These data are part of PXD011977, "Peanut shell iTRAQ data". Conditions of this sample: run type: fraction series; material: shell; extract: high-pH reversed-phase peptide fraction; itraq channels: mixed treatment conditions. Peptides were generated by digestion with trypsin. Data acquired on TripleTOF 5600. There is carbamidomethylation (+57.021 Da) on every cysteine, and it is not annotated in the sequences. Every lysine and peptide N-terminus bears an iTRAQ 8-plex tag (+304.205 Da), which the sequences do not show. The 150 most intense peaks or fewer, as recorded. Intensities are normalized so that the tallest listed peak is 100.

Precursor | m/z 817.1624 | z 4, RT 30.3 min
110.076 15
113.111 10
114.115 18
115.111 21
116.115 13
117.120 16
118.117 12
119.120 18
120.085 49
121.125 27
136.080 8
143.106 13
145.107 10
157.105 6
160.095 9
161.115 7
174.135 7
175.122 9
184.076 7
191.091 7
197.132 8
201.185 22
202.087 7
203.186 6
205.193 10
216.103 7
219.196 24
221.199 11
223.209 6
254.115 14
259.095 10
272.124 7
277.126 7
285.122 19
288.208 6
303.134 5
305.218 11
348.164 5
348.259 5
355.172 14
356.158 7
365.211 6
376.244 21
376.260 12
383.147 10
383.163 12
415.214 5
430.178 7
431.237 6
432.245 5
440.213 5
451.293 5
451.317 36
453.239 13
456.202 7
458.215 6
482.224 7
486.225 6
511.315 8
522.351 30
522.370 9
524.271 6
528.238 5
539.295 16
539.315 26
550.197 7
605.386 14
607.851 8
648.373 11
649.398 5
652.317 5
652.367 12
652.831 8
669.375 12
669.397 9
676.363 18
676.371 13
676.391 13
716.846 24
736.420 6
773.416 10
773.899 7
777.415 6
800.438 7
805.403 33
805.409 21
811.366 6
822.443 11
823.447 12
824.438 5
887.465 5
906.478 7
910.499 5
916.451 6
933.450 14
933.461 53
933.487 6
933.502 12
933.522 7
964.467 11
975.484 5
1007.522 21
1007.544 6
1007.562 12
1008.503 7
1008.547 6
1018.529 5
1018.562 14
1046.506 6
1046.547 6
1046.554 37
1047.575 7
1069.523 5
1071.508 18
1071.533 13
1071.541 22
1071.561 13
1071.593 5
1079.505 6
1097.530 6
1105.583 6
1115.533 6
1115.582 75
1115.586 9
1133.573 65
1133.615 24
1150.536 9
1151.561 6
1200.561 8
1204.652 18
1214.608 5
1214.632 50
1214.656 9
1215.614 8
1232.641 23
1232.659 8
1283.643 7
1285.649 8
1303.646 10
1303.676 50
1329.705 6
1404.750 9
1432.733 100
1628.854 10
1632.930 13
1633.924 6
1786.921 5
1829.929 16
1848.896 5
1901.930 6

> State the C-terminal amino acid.
Lysine, i.e. K.

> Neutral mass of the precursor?
3264.620 Da = 4 × (m/z − 1.00728).

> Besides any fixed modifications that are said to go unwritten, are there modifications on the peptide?
Yes, oxidation on M22.

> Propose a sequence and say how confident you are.
AYHEQLSVAEITNSAFEPSSMM[+15.9949]AK
Match confidence: 0.85
Other contenders: AYHEQLSVAEITNSAFEPSSM[+15.9949]MAK 0.15

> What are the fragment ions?
ion	m/z
reporter	113.111
reporter	114.115
reporter	115.111
reporter	116.115
reporter	117.120
reporter	118.117
reporter	119.120
internal-PSS	272.124
a(1)	348.259
b(1)	376.244
internal-AEIT	415.214
y(1)	451.317
a(2)	511.315
y(2)	522.351
b(2)	539.315
internal-PSSMM[+15.9949]	550.197
a(3)	648.373
y(3)-NH3	652.367
y(3)	669.397
b(3)	676.371
b(11) 2+	773.416
a(4)	777.415
y(4)	800.438
b(4)	805.409
y(5)	887.465
y(6)-CH4SO	910.499
b(5)-NH3	916.451
b(5)	933.461
y(7)-CH4SO	1007.544
y(16)-H2O 2+	1008.503
y(7)-CH4SO iso1	1008.547
a(6)	1018.562
b(6)	1046.554
y(7)	1071.541
b(7)-H2O	1115.582
b(7)	1133.573
a(8)	1204.652
b(8)-H2O	1214.656
b(8)-NH3	1215.614
b(8)	1232.659
b(9)	1303.676
b(10)	1432.733
b(12)-H2O	1628.854
b(14)-H2O	1829.929
b(15)-NH3	1901.930

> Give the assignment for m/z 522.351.
At m/z 522.351 the ion is y(2), which denotes the last 2 residues (AK), charge 1+.

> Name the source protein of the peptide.
Tubulin alpha chain (Ahy_A07g033303, A0A445BU13), residues 281 to 304.